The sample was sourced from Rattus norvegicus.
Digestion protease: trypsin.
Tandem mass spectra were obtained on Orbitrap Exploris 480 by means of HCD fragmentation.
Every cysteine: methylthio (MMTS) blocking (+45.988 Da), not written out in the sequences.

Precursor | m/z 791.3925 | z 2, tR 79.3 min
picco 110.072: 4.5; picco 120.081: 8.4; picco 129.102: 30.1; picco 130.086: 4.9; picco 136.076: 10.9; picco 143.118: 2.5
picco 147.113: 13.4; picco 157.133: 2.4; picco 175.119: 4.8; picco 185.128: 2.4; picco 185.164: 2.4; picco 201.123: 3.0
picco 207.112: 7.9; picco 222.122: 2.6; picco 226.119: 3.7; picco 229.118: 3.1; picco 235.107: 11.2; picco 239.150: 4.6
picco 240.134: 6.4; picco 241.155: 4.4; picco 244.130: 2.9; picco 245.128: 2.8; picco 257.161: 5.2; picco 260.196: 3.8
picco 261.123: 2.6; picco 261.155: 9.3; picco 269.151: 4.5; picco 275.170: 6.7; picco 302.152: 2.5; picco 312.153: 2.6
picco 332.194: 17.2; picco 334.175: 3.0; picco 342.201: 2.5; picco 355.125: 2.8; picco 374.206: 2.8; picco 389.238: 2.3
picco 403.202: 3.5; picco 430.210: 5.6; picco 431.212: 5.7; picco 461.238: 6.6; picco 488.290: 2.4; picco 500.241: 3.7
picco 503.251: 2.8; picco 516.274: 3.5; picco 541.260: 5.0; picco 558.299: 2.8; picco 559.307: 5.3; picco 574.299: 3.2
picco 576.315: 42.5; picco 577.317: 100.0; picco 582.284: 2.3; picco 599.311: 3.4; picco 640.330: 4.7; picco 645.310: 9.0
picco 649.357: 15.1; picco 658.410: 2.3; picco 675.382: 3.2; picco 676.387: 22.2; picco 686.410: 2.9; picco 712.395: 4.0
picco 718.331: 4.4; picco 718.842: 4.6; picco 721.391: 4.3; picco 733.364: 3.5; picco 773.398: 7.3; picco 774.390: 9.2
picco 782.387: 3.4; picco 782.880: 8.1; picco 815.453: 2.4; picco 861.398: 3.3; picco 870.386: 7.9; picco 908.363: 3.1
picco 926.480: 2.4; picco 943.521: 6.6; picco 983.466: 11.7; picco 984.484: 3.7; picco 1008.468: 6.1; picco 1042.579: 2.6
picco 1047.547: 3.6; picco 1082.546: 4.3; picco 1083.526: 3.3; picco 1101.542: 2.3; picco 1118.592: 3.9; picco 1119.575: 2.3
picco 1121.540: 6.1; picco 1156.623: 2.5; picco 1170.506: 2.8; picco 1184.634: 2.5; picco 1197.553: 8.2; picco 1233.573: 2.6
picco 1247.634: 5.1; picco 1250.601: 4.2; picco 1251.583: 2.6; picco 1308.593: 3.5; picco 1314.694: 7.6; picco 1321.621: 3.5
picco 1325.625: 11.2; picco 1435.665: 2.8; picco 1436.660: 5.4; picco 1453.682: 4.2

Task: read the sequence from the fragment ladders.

The precursor m/z of 791.3925 at charge 2+ translates to a neutral mass of 1580.770 Da.

In the y series, reading runs from the C-terminus and begins at water plus a proton (19.018):
y1 147.113: +128.095 = K
y2 261.155: +114.042 = N
y3 332.194: +71.039 = A
y4 461.238: +129.044 = E
y6 721.391: +260.153 = a gap that could be F + L/I
y7 870.386: +148.995 = C(+45.99)
y8 983.466: +113.080 = L/I
y9 1082.546: +99.080 = V
y10 1197.553: +115.007 = D
y11 1325.625: +128.072 = Q
y12 1453.682: +128.057 = Q
Mass difference, last y ion to MH+: 128.10 = K

The b ions, taken from the N-terminus, build up from a proton (1.007):
b2 257.161: +256.154 = a gap that could be K + Q
b4 500.241: +243.080 = a gap that could be D + Q, or E + N
b5 599.311: +99.070 = V
b6 712.395: +113.084 = L/I
b7 861.398: +149.003 = C(+45.99)
b8 1008.468: +147.070 = F
b9 1121.540: +113.072 = L/I
b10 1250.601: +129.061 = E
b11 1321.621: +71.020 = A
b12 1435.665: +114.044 = N
(MH+ - H2O) less the final b ion: 128.10 = K

Peptide matched to the spectrum: KQQDVLCFLEANK, computed mass 1580.769 Da. The ladders do not distinguish L from I.

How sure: 0.99
Peak labels:
mz,ion
147.113,y1
261.155,y2
332.194,y3
461.238,y4
721.391,y6
870.386,y7
983.466,y8
1082.546,y9
1197.553,y10
1325.625,y11
1453.682,y12
257.161,b2
500.241,b4
599.311,b5
712.395,b6
861.398,b7
1008.468,b8
1121.540,b9
1250.601,b10
1321.621,b11
1435.665,b12
718.331,b12^2
129.102,y1-18
130.086,y1-17
244.130,y2-17
1308.593,y11-17
1436.660,y12-17
718.842,y12-17^2
239.150,b2-18
240.134,b2-17
582.284,b5-17
1233.573,b10-17
782.387,parent-18^2
782.880,parent-17^2
120.081,Imm-F